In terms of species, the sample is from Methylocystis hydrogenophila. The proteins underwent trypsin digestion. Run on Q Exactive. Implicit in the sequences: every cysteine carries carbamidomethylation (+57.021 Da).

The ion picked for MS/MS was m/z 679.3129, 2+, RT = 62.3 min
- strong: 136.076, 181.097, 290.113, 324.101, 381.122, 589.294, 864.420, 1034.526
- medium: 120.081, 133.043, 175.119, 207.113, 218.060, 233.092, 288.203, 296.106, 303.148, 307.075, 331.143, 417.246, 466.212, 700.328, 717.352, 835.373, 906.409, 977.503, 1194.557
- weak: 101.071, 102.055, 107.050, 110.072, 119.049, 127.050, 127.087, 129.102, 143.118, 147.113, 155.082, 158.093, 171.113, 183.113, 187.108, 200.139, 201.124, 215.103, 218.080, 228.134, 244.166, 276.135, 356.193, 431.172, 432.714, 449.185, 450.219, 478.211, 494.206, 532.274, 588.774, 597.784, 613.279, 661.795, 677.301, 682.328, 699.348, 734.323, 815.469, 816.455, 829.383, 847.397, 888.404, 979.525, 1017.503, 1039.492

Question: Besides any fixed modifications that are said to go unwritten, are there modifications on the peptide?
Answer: Nope.

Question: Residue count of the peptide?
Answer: 11 residues in total.

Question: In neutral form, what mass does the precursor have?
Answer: Neutral mass: 1356.611 Da; formula: (m/z − 1.00728) × 2.

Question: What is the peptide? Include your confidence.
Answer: YCGIFQGDEIR
Reliability: 0.99
Other contenders: nothing close

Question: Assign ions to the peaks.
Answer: 864.420 = y7, 1034.526 = y9, 136.076 = imm Y, 381.122 = b3, 324.101 = b2, 589.294 = y5, 717.352 = y6, 466.212 = a4, 331.143 = internal CGI, 288.203 = y2, 175.119 = y1, 296.106 = a2, 977.503 = y8, 417.246 = y3, 218.060 = internal CG, 1194.557 = y10, 700.328 = y6-NH3, 120.081 = imm F, 133.043 = imm C(cam), 494.206 = b4, 1017.503 = y9-NH3, 276.135 = internal FQ, 597.784 = y10 2+, 478.211 = internal CGIF, 143.118 = internal GI-CO, 847.397 = y7-NH3, 532.274 = y4, 588.774 = y10-H2O 2+, 699.348 = y6-H2O, 101.071 = imm Q, 432.714 = y7 2+, 171.113 = internal GI, 102.055 = imm E, 158.093 = y1-NH3

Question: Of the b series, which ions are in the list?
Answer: b2, b3 and b4.